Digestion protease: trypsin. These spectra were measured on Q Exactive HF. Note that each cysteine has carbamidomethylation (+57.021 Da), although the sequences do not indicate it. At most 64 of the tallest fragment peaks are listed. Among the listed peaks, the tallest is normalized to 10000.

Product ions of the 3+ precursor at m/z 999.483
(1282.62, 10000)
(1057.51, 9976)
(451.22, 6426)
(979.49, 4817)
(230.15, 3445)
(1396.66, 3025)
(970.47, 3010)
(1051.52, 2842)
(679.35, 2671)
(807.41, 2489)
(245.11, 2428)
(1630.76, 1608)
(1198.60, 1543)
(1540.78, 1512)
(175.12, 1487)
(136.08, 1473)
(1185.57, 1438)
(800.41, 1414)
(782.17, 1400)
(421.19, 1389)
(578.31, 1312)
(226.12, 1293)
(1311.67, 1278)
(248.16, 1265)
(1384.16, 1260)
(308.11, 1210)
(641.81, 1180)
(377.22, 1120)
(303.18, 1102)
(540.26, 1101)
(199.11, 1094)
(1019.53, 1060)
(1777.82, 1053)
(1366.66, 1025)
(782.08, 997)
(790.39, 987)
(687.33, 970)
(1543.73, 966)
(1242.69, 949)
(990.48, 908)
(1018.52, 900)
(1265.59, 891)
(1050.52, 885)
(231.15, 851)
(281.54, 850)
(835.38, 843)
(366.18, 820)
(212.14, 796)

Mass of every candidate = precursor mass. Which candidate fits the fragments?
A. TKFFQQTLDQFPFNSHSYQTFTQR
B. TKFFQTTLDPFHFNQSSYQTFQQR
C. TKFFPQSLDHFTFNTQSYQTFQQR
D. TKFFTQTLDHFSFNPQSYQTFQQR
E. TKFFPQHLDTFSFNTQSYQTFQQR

Option D, TKFFTQTLDHFSFNPQSYQTFQQR. Matching b and y ions: 5 for A, 10 for B, 11 for C, 17 for D and 11 for E.

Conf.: firm
What each peak is:
175.12 y1+
303.18 y2+
578.31 y4+
679.35 y5+
807.41 y6+
970.47 y7+
1057.51 y8+
1185.57 y9+
1282.62 y10+
641.81 y10++
1396.66 y11+
1543.73 y12+
1630.76 y13+
1777.82 y14+
1384.16 y22++
230.15 b2+
377.22 b3+
790.39 y6-NH3+
1265.59 y10-NH3+
212.14 b2-H2O+
226.12 int(PQ)
366.18 int(LDH)
136.08 immonium Y